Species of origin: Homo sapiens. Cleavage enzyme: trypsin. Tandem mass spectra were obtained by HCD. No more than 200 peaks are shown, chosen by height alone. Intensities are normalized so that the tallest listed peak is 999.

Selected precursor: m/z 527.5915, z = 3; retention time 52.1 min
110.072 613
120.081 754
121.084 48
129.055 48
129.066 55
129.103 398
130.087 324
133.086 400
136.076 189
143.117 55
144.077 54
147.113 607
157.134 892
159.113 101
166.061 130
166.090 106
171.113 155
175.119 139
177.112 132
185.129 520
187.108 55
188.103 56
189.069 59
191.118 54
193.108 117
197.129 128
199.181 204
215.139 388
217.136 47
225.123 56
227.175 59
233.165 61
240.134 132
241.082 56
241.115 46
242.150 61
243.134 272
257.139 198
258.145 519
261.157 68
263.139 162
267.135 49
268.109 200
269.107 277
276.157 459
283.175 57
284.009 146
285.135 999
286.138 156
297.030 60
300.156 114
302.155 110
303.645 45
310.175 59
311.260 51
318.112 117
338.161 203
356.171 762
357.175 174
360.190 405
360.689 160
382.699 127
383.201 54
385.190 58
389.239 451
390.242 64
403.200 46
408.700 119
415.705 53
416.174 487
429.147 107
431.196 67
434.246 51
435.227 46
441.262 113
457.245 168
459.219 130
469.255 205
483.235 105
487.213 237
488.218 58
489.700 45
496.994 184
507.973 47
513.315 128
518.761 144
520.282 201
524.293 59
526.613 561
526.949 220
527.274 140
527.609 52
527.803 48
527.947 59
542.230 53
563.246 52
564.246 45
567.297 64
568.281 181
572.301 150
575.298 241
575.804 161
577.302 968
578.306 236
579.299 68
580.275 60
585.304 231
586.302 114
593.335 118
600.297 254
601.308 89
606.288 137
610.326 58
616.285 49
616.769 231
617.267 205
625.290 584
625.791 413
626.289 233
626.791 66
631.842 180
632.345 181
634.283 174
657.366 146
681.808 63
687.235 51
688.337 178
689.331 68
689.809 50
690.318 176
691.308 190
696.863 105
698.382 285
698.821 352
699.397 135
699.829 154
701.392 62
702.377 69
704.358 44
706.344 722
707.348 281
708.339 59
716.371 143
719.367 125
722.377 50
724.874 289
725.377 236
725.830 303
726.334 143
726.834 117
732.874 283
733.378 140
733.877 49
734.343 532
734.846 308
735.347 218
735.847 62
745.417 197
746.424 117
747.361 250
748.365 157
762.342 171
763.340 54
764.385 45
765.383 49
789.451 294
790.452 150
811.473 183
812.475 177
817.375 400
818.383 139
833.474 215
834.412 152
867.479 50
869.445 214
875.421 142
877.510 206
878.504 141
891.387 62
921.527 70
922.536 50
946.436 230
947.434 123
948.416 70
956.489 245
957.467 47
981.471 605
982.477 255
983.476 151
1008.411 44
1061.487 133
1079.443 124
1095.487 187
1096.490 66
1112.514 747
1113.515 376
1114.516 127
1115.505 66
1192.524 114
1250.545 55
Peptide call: LAFHMFQEGMLEK (high, 99%)
Elemental formula: C72H109N17O19S2
Monoisotopic mass: 1579.7527 Da
Precursor error: -0.0 ppm
Intensity explained: 57%
Cleavages seen: 12 of 12
Protein match: Mediator of RNA polymerase II transcription subunit 12-like protein (MED12L, Q86YW9)
Organism: Homo sapiens
Precursor neutral mass: 1579.753 Da
Assigned peaks: immonium H 110.072 | immonium F 120.081 | immonium F isotope 121.084 | y1-H2O 129.103 | y1-NH3 130.087 | y1 147.113 | a2 157.134 | b2 185.129 | internal GM 189.069 | internal LE-CO 215.139 | internal LE-H2O 225.123 | internal LE 243.134 | internal FH-CO 257.139 | y2-H2O 258.145 | internal HM 269.107 | y2 276.157 | internal FH 285.135 | internal FH isotope 286.138 | internal GML 302.155 | internal EGM 318.112 | internal AFH 356.171 | internal AFH isotope 357.175 | y3 389.239 | y3 isotope 390.242 | y7-H2O^2+ 408.700 | internal FHM 416.174 | internal EGML 431.196 | a4 441.262 | b4 469.255 | internal AFHM 487.213 | internal AFHM isotope 488.218 | y4 520.282 | internal FHMF 563.246 | a5 572.301 | y5 577.302 | y5 isotope 578.306 | b5 600.297 | y10-H2O^2+ 616.285 | y10^2+ 625.290 | y10^2+ isotope 625.791 | y10^2+ 2nd isotope 626.289 | y10^2+ 3rd isotope 626.791 | y6-H2O 688.337 | y11^2+ 698.821 | y6 706.344 | y6 isotope 707.348 | a6 719.367 | y12-NH3^2+ 725.830 | y12-NH3^2+ isotope 726.334 | y12-NH3^2+ 2nd isotope 726.834 | y12^2+ 734.343 | y12^2+ isotope 734.846 | y12^2+ 2nd isotope 735.347 | y12^2+ 3rd isotope 735.847 | b6 747.361 | b6 isotope 748.365 | y7-NH3 817.375 | y7-NH3 isotope 818.383 | b7 875.421 | y8 981.471 | y8 isotope 982.477 | y8 2nd isotope 983.476 | b9 1061.487 | y9-NH3 1095.487 | y9-NH3 isotope 1096.490 | y9 1112.514 | y9 isotope 1113.515 | y9 2nd isotope 1114.516 | b10 1192.524